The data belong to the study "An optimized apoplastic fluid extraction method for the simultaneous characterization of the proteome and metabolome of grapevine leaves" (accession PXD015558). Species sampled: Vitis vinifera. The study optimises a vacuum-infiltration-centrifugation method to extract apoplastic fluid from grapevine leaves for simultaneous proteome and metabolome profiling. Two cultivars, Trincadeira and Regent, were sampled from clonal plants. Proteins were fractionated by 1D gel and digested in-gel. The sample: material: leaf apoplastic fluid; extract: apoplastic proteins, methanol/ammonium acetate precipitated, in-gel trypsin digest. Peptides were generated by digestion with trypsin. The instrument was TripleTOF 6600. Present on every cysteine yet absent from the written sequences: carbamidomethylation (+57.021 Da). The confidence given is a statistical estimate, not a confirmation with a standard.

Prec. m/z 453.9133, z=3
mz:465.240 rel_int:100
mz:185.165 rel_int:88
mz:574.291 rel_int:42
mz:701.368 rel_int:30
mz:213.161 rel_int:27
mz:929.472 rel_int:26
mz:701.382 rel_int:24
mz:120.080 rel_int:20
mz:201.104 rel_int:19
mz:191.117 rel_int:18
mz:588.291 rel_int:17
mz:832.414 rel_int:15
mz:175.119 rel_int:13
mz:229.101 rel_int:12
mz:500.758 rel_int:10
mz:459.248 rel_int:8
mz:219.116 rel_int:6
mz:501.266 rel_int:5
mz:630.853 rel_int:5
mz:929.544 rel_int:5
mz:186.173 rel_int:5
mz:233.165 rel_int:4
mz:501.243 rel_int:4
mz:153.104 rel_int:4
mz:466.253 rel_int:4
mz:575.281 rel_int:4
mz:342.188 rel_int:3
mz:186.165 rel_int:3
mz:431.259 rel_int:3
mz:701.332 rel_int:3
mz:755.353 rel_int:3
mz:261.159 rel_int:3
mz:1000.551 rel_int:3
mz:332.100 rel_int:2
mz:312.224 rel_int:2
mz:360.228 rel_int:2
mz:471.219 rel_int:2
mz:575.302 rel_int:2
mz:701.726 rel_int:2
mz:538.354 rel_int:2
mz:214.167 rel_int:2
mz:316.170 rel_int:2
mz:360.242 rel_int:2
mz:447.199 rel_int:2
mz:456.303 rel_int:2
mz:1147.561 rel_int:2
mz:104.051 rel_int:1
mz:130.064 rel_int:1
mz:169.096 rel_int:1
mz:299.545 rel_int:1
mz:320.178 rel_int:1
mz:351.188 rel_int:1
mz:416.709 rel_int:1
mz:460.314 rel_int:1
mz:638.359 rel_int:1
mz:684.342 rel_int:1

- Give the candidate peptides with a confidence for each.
  VIFAPMLEFHR
Probability: 99%

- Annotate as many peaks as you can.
  imm M at 104.051 | imm F at 120.080 | int AP at 169.096 | y1 at 175.119 | a2 at 185.165 | a2 isotope at 186.165 | a2 isotope at 186.173 | int FA-CO at 191.117 | int PM-CO at 201.104 | b2 at 213.161 | b2 isotope at 214.167 | int FA at 219.116 | int PM at 229.101 | int IF-CO at 233.165 | int IF at 261.159 | int FAP at 316.170 | y5-H2O 2+ at 342.188 | y5 2+ at 351.188 | b3 at 360.228 | y6 2+ at 416.709 | b4 at 431.259 | y3 at 459.248 | y7 2+ at 465.240 | y8 2+ at 500.758 | y8 2+ isotope at 501.266 | y9 2+ at 574.291 | y4 at 588.291 | y5-NH3 at 684.342 | y5 at 701.368 | int PMLEFH at 755.353 | y6 at 832.414 | y7 at 929.472 | y9 at 1147.561

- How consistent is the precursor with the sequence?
  A theoretical m/z of 453.9129 puts the error at +0.9 ppm.

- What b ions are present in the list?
  b2, b3 and b4.

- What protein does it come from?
  glucan endo-1,3-beta-D-glucosidase (VIT_13s0019g01180, F6HNY2), residues 182 to 192; number of other genes with the same peptide: 2.